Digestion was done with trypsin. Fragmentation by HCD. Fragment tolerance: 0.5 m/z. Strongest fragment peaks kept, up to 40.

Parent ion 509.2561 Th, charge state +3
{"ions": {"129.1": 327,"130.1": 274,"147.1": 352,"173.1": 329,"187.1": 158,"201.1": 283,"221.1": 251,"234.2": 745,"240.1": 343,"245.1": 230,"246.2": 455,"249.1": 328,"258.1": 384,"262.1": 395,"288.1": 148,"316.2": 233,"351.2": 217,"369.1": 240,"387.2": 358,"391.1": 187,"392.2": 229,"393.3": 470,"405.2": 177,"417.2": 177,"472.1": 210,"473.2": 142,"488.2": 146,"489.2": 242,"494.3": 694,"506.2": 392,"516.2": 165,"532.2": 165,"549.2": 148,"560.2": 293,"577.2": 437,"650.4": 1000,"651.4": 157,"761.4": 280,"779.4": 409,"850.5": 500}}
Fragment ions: 147.1 y1 +K, 246.2 y2 +V, 393.3 y3 +F, 494.3 y4 +T, 650.4 y6 +GV, 779.4 y7 +E, 850.5 y8 +A, 262.1 b2 +NF, 506.2 b4 +DE, 577.2 b5 +A, 129.1 y1-H2O, 761.4 y7-H2O, 245.1 b2-NH3, 488.2 b4-H2O, 489.2 b4-NH3, 560.2 b5-NH3, 234.2 a2, 651.4 y6 13C
Best match: NFDEAVAEGVTFVK (80%) or NFEDAVAEGVTFVK (10%)
The fragments do not clearly separate these candidates.
Precursor neutral mass: 1524.746 Da